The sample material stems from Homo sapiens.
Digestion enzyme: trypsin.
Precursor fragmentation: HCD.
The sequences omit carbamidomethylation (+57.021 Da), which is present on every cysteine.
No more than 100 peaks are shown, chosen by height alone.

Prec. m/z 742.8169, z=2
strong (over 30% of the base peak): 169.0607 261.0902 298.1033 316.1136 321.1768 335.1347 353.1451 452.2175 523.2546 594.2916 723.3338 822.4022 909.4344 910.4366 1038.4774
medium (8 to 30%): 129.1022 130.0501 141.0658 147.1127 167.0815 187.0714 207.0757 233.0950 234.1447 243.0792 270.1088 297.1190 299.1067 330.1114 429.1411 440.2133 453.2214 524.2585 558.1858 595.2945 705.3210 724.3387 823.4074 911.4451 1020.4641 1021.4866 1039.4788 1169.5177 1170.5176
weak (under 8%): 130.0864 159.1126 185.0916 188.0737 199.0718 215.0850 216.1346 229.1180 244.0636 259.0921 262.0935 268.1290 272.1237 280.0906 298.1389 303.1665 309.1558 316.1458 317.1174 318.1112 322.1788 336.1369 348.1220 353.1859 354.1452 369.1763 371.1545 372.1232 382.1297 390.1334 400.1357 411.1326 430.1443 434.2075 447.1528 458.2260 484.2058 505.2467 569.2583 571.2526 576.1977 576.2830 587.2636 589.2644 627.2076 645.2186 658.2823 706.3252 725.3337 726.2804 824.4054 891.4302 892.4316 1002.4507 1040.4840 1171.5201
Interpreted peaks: y1 +K = 147.1127; y2 +S = 234.1447; y3 +S = 321.1768; y4 +M = 452.2175; y5 +A = 523.2546; y6 +A = 594.2916; y7 +E = 723.3338; y8 +V = 822.4022; y9 +S = 909.4344; y10 +E = 1038.4774; y11 +M = 1169.5177; b2 +EG = 187.0714; b3 +Q(+0.98) = 316.1136; b4 +M = 447.1528; b5 +E = 576.1977; y1-H2O = 129.1022; y1-NH3 = 130.0864; y2-H2O = 216.1346; y3-H2O = 303.1665; y4-H2O = 434.2075; y5-H2O = 505.2467; y6-H2O = 576.2830; y7-H2O = 705.3210; y9-H2O = 891.4302; y10-H2O = 1020.4641; b2-H2O = 169.0607; b3-H2O = 298.1033; b4-H2O = 429.1411; b5-H2O = 558.1858; b6-H2O = 645.2186; internal VE = 229.1180; internal Q(+0.98)M-CO = 233.0950; internal Q(+0.98)M = 261.0902; internal EAA = 272.1237; internal GQ(+0.98)M = 318.1112; internal MES-H2O = 330.1114; internal MES = 348.1220; internal Q(+0.98)ME-H2O = 372.1232; internal Q(+0.98)ME = 390.1334; b2 13C = 188.0737; internal Q(+0.98)M 13C = 262.0935; b3-H2O 13C = 299.1067; b3 13C = 317.1174; y3 13C = 322.1788; b4-H2O 13C = 430.1443; y4 13C = 453.2214; y5 13C = 524.2585; y6 13C = 595.2945; y7-H2O 13C = 706.3252; y7 13C = 724.3387; y8 13C = 823.4074; y8 13C2 = 824.4054; y9-H2O 13C = 892.4316; y9 13C = 910.4366; y9 13C2 = 911.4451; y10 13C = 1039.4788; y10 13C2 = 1040.4840; y11 13C = 1170.5176; y11 13C2 = 1171.5201
Assignment: EGQ(+0.98)MESVEAAMSSK - confident, 99%
Mods: deamidation on Q3 | Theoretical neutral mass: 1483.6171 Da | Mass error: +1.5 ppm | Backbone bonds with an ion: 12 of 13 | Taxon: Homo sapiens